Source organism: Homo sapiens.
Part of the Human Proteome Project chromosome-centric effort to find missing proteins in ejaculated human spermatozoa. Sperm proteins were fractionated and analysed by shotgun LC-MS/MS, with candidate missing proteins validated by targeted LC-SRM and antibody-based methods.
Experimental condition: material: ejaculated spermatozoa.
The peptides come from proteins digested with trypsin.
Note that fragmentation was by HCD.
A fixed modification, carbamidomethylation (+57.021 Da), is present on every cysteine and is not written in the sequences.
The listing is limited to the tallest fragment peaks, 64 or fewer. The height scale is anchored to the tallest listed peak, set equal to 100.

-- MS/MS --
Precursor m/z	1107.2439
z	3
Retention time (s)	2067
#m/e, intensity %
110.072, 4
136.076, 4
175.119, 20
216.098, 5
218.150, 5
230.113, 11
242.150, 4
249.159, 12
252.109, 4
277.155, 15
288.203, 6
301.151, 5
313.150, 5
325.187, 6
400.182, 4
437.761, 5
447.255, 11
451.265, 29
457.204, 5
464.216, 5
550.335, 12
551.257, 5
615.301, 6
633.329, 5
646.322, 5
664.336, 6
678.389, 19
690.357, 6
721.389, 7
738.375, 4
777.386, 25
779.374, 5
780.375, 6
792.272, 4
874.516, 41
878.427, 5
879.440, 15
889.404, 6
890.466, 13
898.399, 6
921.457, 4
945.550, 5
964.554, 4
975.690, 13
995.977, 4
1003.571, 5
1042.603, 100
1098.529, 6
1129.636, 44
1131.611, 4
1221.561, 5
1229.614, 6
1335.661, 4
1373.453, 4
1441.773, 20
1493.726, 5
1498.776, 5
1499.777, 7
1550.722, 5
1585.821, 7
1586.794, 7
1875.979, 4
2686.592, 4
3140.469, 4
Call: IYTQASKSPTSTIDLQSGPSQSPAPVQVYIR 99%
PTMs: none
Chemical formula: C146H235N39O49
Monoisotopic mass: 3318.7096 Da
Share of listed intensity explained: 70%
Protein's organism: Homo sapiens
Residues the ladder does not order: I1-Y2, T3-S6, K7-S8, P9-T12, I13-D14, L15-Q16, P19-Q21, P25-V26
Fragment matches: y1 = 175.119 | y2 = 288.203 | y3 = 451.265 | y4 = 550.335 | y5 = 678.389 | y7 = 874.516 | y7++ = 437.761 | y8 = 945.550 | y9 = 1042.603 | y10 = 1129.636 | y13 = 1441.773 | y13++ = 721.389 | y14 = 1498.776 | y15 = 1585.821 | b2 = 277.155 | b6 = 664.336 | b8 = 879.440 | b12++ = 633.329 | b14 = 1493.726 | b6-H2O = 646.322 | b14-H2O++ = 738.375 | a2 = 249.159 | int QS = 216.098 | int TQ = 230.113 | int LQ = 242.150 | int TQA = 301.151 | int PSQ = 313.150 | int PVQ = 325.187 | int PSQS = 400.182 | int YTQA = 464.216 | int PTSTID = 615.301 | imm. Y = 136.076 | y14 13C = 1499.777